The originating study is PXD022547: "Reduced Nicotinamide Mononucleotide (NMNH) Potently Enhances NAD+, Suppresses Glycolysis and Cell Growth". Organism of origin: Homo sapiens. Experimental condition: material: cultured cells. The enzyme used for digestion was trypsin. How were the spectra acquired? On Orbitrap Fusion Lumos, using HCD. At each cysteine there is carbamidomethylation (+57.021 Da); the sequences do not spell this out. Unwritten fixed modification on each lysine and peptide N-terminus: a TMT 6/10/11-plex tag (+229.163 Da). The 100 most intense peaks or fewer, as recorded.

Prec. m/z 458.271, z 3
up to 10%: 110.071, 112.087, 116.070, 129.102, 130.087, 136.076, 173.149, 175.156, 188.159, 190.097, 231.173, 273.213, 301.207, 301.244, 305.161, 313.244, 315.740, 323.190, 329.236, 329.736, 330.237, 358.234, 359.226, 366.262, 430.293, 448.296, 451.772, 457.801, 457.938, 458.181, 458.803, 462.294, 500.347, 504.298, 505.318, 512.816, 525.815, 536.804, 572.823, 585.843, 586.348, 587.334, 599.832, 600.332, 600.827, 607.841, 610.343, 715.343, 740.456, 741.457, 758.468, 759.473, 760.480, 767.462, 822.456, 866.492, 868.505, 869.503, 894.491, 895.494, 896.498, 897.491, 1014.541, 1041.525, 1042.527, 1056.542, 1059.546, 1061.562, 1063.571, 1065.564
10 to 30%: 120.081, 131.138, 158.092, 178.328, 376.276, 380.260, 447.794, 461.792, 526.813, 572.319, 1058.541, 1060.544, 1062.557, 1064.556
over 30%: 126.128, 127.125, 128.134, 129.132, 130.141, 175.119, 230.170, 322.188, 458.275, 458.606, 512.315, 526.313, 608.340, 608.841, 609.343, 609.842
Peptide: AKTYEFR (prob. 99%)
PTMs: only the fixed ones
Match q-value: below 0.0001
Protein's organism: Homo sapiens
Order taken from the database: none
Marked peaks: prec³⁺ 458.275, tag reporter 128.134, tag reporter 127.125, tag reporter 126.128, y2 322.188, tag reporter 129.132, tag ion 230.170, tag reporter 130.141, b5²⁺ 526.313, y1 175.119, prec³⁺ isotope 458.606, tag reporter 131.138, b4²⁺ 461.792, imm F 120.081, b3²⁺ 380.260, b5²⁺ isotope 526.813, y1-NH3 158.092, imm Y 136.076, y2-NH3 305.161, y5 715.343, b4²⁺ isotope 462.294, b2²⁺ 329.736, y2 isotope 323.190, b1 301.207, tag ion isotope 231.173, y6²⁺ 536.804, a1 273.213, imm R-NH3 112.087, b2²⁺ isotope 330.237